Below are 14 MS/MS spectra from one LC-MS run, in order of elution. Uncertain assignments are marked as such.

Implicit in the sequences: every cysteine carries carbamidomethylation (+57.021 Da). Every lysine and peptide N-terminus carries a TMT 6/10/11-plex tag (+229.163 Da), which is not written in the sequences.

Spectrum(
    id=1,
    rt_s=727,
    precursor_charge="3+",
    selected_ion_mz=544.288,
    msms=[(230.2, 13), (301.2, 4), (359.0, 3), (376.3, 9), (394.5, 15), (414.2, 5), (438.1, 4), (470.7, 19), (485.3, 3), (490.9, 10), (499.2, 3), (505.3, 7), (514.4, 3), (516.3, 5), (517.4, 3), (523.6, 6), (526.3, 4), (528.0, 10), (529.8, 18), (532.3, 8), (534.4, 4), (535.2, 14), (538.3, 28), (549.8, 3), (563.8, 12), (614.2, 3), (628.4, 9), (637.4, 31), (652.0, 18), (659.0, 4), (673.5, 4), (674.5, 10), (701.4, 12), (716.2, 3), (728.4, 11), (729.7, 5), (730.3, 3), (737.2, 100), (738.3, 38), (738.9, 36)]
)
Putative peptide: VGQAMASTEEK + a sodium ion in place of a proton (+21.982 Da) (site open)
How sure: 90%
Protein's organism: Mus musculus | Measured neutral mass: 1629.842 Da
Marked peaks: a1 at 301.2, y1 at 376.3, b6++ at 394.5, y2 at 505.3, b3 at 514.4, p-H2O+++ at 538.3, b9++ at 563.8, b10++ at 628.4, y10++ at 652.0

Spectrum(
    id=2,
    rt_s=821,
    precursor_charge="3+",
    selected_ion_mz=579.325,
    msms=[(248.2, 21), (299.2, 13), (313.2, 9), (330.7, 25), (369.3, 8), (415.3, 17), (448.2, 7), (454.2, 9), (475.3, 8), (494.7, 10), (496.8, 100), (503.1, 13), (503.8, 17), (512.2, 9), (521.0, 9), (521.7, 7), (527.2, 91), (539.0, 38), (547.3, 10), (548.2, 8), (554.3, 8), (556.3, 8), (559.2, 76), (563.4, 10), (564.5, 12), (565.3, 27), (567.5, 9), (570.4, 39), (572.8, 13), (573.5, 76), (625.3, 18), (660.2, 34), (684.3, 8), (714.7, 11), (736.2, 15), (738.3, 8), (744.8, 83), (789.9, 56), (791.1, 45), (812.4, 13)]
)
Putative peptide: unassigned
Measured neutral mass: 1734.953 Da

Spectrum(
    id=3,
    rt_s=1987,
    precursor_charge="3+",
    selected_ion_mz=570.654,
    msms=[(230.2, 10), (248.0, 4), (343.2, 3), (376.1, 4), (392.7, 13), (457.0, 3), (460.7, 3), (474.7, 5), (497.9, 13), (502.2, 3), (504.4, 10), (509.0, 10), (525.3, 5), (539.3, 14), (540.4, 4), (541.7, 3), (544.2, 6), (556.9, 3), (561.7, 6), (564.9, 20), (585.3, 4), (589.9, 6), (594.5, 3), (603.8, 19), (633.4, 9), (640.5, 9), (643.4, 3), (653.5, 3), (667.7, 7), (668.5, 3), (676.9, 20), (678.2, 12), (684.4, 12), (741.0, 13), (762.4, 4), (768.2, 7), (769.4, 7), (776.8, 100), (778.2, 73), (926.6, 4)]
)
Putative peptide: LNQVLEEEQK, carrying a sodium ion in place of a proton (+21.982 Da) at an undetermined site
How sure: 40%
Next best: anything else, 60%
Measured neutral mass: 1708.940 Da
Marked peaks: b1 at 343.2, y2 at 504.4, b7++ at 539.3, p-H2O+++ at 564.9, b3 at 585.3, b8++ at 603.8, y3 at 633.4, b4 or y9++ at 684.4, y4 at 762.4

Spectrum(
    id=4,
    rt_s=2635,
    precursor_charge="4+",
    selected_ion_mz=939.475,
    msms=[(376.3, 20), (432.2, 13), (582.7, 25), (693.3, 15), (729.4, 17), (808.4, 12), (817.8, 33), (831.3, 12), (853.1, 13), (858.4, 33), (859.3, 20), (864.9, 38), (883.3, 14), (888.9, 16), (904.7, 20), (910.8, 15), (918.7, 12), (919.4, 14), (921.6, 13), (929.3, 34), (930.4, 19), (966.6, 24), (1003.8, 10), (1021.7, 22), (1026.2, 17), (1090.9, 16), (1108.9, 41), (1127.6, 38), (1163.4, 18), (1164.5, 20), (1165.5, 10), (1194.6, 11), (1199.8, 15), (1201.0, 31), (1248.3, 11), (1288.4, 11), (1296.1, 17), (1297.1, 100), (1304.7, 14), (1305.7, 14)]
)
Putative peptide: AMPAEEAPHPWQEFQNKPVGDQDTTDK picked at isotope +1
How sure: 75%
Next best: AMPAEEAPHPWQEFQN[Deamidated]KPVGDQDTTDK, 5%; anything else, 20%
Protein's organism: Mus musculus | Measured neutral mass: 3753.871 Da (M+1 peak)
Marked peaks (best match): y1 at 376.3, b2 at 432.2, y4 at 693.3, b5 at 729.4, y5 at 808.4, b17+++ at 817.8, b6 at 858.4, b6 13C at 859.3, y18+++ at 864.9, y6-NH3 at 919.4, b7 at 929.3, b7 13C at 930.4, y14++ at 1026.2, y15++ at 1090.9, b9 at 1163.4, y18++ at 1296.1, y10 at 1304.7, y10 13C at 1305.7

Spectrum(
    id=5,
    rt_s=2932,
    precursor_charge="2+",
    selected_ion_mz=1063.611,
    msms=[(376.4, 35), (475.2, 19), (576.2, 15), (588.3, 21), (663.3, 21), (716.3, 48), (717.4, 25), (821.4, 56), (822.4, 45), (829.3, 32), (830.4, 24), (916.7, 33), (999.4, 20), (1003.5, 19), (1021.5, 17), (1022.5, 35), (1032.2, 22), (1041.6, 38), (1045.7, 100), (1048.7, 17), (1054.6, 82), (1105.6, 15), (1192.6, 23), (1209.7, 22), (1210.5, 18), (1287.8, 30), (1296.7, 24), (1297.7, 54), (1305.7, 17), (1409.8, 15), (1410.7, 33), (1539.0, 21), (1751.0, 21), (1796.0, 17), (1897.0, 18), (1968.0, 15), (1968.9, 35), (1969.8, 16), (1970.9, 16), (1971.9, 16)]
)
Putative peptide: TGSLQLSSTSIGTSSLK picked at isotope +1
How sure: 80%
Next best: TGSLQ[Deamidated]LSSTSIGTSSLK, 20%
Either deamidation, or the instrument picked a heavier isotope.
Protein's organism: Mus musculus | Measured neutral mass: 2125.207 Da (M+1 peak)
Marked peaks (best match): y1 at 376.4, b3 at 475.2, y3 at 576.2, b4 at 588.3, y4 at 663.3, b5 at 716.3, b5 13C at 717.4, y6 at 821.4, b6 at 829.3, b7 at 916.7, b8 at 1003.5, y8 at 1021.5, y9-NH3 at 1105.6, y10-NH3 at 1192.6, y10 at 1209.7, y10 13C at 1210.5, y11 at 1296.7, y12 at 1409.8

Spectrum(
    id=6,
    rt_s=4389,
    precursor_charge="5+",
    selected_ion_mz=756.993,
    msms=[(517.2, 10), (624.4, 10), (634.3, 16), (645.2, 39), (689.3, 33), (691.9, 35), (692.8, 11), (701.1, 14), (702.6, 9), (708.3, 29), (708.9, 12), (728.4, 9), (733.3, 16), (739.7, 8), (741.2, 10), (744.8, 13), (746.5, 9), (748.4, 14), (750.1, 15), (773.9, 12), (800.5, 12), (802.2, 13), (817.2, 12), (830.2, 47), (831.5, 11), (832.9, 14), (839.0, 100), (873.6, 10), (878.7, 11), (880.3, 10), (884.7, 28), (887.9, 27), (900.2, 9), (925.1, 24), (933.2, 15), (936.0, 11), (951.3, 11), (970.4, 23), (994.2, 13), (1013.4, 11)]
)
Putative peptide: TADGDLAGTVHPQLQDHDFEPLRPGEPIFK with a sodium ion in place of a proton (+21.982 Da); the site is not settled
How sure: 40%
Next best: anything else, 60%
Measured neutral mass: 3779.929 Da
Marked peaks: b3 at 517.2, b5 at 689.3, y10++ at 691.9, y4 at 733.3, b6 at 802.2, y12++ at 830.2, y19+++ at 839.0, b16++ at 936.0, b9-H2O at 1013.4

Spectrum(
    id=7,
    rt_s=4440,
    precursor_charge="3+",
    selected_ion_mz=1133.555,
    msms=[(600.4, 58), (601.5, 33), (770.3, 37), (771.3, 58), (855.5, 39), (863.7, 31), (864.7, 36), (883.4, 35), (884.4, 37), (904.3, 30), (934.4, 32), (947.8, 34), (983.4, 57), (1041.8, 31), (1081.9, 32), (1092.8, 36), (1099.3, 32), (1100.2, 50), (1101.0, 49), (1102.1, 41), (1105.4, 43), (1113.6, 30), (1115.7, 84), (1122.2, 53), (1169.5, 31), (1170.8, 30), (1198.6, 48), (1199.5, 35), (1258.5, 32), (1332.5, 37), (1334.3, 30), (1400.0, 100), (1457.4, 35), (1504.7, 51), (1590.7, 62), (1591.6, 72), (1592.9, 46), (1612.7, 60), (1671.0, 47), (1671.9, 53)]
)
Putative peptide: VGVDGLLVTDTQLEHSGNYGCYAEENGLR picked at isotope +3
How sure: 45%
Next best: VGVDGLLVTDTQLEHSGNYGCYAEEN[Deamidated]GLR picked at isotope +2, 45%
Either deamidation, or the instrument picked a heavier isotope.
Protein's organism: Mus musculus | Measured neutral mass: 3397.643 Da (M+3 peak)
Marked peaks (best match): b4 at 600.4, b6 at 770.3, y15++ at 863.7, b7 at 883.4, b15++ at 904.3, b16++ at 947.8, y19++ at 1099.3, b10 at 1198.6, b10 13C at 1199.5

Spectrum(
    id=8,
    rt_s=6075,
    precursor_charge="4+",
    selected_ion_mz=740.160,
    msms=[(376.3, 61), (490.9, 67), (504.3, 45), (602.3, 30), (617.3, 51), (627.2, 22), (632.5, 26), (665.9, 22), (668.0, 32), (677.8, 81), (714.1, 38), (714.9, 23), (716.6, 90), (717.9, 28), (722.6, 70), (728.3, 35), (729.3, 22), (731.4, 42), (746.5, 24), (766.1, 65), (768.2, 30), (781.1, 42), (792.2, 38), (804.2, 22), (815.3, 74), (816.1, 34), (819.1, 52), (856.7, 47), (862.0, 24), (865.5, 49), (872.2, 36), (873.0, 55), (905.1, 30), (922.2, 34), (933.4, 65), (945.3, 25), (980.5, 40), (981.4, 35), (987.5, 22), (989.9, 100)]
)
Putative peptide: LIEESAIDEVVVTNTIPHEIQK, carrying a sodium ion in place of a proton (+21.982 Da) at an undetermined site
How sure: 60%
Next best: SCICATLNKTMTMIQELQK, 30%
The fragments do not clearly separate these candidates.
Measured neutral mass: 2956.611 Da
Marked peaks (best match): y1 at 376.3, y2 at 504.3, y3 at 617.3, y9++ at 665.9, y11++ at 766.1, y4 at 768.2, y12++ at 815.3, y13++ at 865.5, b15++ at 922.2, y15++ at 987.5

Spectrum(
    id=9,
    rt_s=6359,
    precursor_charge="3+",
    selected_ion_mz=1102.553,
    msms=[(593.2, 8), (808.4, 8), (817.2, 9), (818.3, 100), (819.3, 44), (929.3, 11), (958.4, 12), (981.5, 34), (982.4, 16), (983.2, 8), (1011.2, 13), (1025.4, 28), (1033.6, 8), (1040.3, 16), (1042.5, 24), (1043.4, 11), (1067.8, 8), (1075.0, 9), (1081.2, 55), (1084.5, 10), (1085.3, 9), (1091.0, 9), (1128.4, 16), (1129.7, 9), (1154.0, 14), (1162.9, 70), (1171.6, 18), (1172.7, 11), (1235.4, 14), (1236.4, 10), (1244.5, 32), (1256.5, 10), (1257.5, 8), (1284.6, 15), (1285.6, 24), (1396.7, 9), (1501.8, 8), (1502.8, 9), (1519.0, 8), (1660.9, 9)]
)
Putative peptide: GTSGN[Deamidated]VALLELGCGTGANFQFYPQGCK
How sure: 30%
Next best: GTSGNVALLELGCGTGAN[Deamidated]FQFYPQGCK, 25%; GTSGNVALLELGCGTGANFQFYPQGCK picked at isotope +1, 10%; GTSGNVALLELGCGTGANFQ[Deamidated]FYPQGCK, 5%; anything else, 30%
Measured neutral mass: 3304.637 Da
Marked peaks (best match): y3 at 593.2, b7 at 817.2, y5 at 818.3, y5 13C at 819.3, y6 at 981.5, y16++ at 1011.2, b19++ or b9-H2O at 1025.4, y17++ at 1067.8, y7 at 1128.4, b21-H2O++ at 1154.0, b21++ at 1162.9, b22++ at 1244.5, y8 at 1256.5, y8 13C at 1257.5, b11 at 1285.6, y26-NH3++ at 1501.8, b13 at 1502.8

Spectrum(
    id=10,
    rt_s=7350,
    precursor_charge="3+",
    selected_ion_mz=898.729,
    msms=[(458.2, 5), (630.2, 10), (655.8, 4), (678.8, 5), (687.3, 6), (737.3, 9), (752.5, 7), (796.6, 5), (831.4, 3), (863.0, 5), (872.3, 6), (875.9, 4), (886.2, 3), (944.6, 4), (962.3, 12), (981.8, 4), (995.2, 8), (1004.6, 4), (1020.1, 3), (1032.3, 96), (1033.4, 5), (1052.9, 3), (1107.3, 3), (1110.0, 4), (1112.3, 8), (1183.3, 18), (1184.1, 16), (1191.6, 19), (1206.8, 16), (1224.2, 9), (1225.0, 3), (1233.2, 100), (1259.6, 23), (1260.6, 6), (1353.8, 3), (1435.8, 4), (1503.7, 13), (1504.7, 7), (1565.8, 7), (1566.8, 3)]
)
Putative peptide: EMSCYPDFPFPEDYPNFVPN
How sure: 90%
Backbone bonds with an ion: 10 of 19 | Protein's organism: Mus musculus | Measured neutral mass: 2693.165 Da | Residues the ladder does not order: E1-C4, Y5-D7, P11-Y14, P19-N20
Marked peaks: y4-H2O at 458.2, b8++ at 630.2, b9++ at 678.8, y6 at 687.3, b4 at 737.3, b10++ at 752.5, b14++ at 1004.6, b15++ at 1052.9, b16++ at 1110.0, b7 at 1112.3, b17++ at 1183.3, y10 at 1191.6, b18-H2O++ at 1224.2, b18++ at 1233.2, b8 at 1259.6, b8 13C at 1260.6, y12 at 1435.8, b10 at 1503.7, b10 13C at 1504.7, y13-NH3 at 1565.8, y13-NH3 13C at 1566.8

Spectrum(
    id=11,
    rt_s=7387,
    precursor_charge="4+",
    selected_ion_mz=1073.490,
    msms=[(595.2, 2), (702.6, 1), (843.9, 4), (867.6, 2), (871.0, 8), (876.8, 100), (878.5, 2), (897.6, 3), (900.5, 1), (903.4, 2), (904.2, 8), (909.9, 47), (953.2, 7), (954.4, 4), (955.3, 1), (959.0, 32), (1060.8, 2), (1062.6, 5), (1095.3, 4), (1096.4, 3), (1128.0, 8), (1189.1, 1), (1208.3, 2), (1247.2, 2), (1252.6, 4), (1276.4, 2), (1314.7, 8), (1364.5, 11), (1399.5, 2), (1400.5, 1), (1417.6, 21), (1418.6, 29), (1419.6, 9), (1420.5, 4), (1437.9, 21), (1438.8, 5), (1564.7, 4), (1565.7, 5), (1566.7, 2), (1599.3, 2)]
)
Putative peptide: ESLVAGCELPLHQ[Deamidated]ENSEMCNVVFPPQPESDNSGGWF
How sure: 35%
Next best: ESLVAGCELPLHQEN[Deamidated]SEMCNVVFPPQPESDNSGGWF, 20%; ESLVAGCELPLHQENSEMCNVVFPPQPESDNSGGWF picked at isotope +1, 10%; anything else, 35%
Measured neutral mass: 4289.931 Da
Marked peaks (best match): b14++ at 897.6, b17++ at 1062.6, y10 at 1095.3, y10 13C at 1096.4, b18++ at 1128.0, b21++ at 1314.7, b22++ at 1364.5, y13 at 1417.6, b23++ at 1437.9, y14 at 1564.7, y14 13C at 1565.7

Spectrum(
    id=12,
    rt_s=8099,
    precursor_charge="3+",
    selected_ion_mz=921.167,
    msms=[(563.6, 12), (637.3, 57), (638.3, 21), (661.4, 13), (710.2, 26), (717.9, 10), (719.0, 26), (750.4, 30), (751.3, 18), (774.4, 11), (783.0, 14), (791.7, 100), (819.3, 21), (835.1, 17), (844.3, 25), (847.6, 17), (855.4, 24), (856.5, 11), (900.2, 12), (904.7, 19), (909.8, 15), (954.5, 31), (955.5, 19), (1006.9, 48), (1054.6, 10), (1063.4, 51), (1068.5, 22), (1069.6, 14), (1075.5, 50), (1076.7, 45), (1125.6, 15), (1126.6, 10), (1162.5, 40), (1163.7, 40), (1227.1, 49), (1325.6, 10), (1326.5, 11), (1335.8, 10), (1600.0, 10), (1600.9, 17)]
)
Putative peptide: ADIINVVNGPITYSPDILPMVGPH
How sure: 90%
Backbone bonds with an ion: 11 of 23 | Protein's organism: Mus musculus | Measured neutral mass: 2760.479 Da | Residues the ladder does not order: A1-V6, P10-I11, P15-I17, P19-V21, G22-H24
Marked peaks: y6 at 637.3, y6 13C at 638.3, b12++ at 719.0, y7 at 750.4, y7 13C at 751.3, y15++ at 819.3, b14-H2O++ at 835.1, b14++ at 844.3, y16++ at 847.6, b6 at 855.4, b6 13C at 856.5, y17++ at 904.7, b7 at 954.5, b7 13C at 955.5, b17++ at 1006.9, b18-H2O++ or b18-NH3++ at 1054.6, b18++ at 1063.4, b8 at 1068.5, b8 13C at 1069.6, y10 at 1075.5, b9 at 1125.6, b9 13C at 1126.6, y11 at 1162.5, b21++ at 1227.1, y12 at 1325.6, b11 at 1335.8, b13 at 1600.0

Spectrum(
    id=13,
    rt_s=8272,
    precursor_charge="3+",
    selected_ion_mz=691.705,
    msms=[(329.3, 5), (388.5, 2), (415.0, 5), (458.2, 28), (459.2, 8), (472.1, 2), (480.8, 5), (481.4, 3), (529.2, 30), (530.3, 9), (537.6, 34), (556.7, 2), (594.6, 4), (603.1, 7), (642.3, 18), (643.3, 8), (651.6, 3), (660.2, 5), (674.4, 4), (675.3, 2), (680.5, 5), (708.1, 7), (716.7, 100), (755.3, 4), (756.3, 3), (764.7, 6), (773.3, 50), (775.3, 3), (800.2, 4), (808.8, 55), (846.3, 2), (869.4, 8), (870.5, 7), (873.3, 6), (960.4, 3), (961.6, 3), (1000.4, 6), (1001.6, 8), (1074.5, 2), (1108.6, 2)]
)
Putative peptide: FSPLTANLMNLLAEN[Ammonia-loss]GR
How sure: 70%
Next best: anything else, 30%
Measured neutral mass: 2072.093 Da
Marked peaks: y3 at 329.3, y4 at 458.2, y4 13C at 459.2, y5 at 529.2, y5 13C at 530.3, b8++ at 537.6, y6 at 642.3, y6 13C at 643.3, b4 at 674.4, b4 13C at 675.3, b11++ at 716.7, y7 at 755.3, b12++ at 773.3, b5 at 775.3, b13++ at 808.8, b6 at 846.3, y8 at 869.4, b7 at 960.4, y9 at 1000.4

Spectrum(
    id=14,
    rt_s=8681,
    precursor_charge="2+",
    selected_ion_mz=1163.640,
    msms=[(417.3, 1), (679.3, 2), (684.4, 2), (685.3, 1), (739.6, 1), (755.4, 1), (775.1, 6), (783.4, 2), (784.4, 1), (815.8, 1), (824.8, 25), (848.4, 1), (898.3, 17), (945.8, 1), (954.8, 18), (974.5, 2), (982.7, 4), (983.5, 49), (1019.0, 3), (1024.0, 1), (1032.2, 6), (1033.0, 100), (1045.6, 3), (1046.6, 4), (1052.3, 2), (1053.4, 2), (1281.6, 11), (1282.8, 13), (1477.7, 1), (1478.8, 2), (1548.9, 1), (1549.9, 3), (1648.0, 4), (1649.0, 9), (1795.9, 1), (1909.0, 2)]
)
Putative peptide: YVNLEGFTQPVAVFLGVPF
How sure: 90%
Backbone bonds with an ion: 5 of 18 | Protein's organism: Mus musculus | Measured neutral mass: 2325.265 Da | Residues the ladder does not order: Y1-E5, G6-F7, T8-Q9, P10-V11, A12-V13, F14-F19
Marked peaks: y6 at 679.3, b5 at 848.4, y10 at 1045.6, b7 at 1052.3, b7 13C at 1053.4, b9 at 1281.6, b11 at 1477.7, y14 at 1478.8, b13 at 1648.0

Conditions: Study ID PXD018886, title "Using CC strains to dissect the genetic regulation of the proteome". The sample comes from Mus musculus. Sample conditions: material: liver; strain: Collaborative Cross inbred strains (mixed); mixed: 10 Collaborative Cross mice of both sexes plus pooled reference channel. The digesting enzyme was trypsin. Mass spectrometer: Orbitrap Fusion Lumos. Fragmentation method: CID. Low-resolution MS/MS; allow 0.5 m/z on fragment masses.